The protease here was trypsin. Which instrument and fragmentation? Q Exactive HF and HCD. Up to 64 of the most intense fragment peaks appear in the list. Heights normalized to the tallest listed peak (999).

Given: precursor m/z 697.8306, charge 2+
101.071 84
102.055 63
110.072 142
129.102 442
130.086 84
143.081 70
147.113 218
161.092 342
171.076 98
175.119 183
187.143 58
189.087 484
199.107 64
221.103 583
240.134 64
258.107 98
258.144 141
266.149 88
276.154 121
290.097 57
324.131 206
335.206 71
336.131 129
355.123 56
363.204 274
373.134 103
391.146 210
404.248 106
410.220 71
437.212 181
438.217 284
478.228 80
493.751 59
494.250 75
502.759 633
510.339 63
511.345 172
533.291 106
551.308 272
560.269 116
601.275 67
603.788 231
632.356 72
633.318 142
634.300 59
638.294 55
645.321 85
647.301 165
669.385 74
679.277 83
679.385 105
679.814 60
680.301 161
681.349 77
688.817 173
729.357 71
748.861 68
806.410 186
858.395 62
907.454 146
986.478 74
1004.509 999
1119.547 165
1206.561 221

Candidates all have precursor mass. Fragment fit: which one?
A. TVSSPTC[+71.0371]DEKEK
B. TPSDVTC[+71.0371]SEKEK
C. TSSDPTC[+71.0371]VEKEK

C, sequence TSSDPTC[+71.0371]VEKEK. Per candidate, the matched b and y ions number 5 for A, 7 for B and 16 for C.

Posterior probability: 0.90
Fragment ions:
m/z 147.113: y1 +K
m/z 276.154: y2 +E
m/z 404.248: y3 +K
m/z 533.291: y4 +E
m/z 632.356: y5 +V
m/z 806.410: y6 +C[+71.0371]
m/z 907.454: y7 +T
m/z 1004.509: y8 +P
m/z 502.759: y8++
m/z 1119.547: y9 +D
m/z 560.269: y9++
m/z 1206.561: y10 +S
m/z 603.788: y10++
m/z 647.301: y11++ +S
m/z 189.087: b2 +TS
m/z 391.146: b4 +SD
m/z 129.102: y1-H2O
m/z 130.086: y1-NH3
m/z 258.144: y2-H2O
m/z 493.751: y8-H2O++
m/z 494.250: y8-NH3++
m/z 638.294: y11-H2O++
m/z 171.076: b2-H2O
m/z 258.107: b3-H2O
m/z 373.134: b4-H2O
m/z 161.092: a2
m/z 688.817: precursor-H2O++
m/z 199.107: internal-PT
m/z 290.097: internal-SSD
m/z 729.357: internal-PTC[+71.0371]VEK
m/z 102.055: Imm-E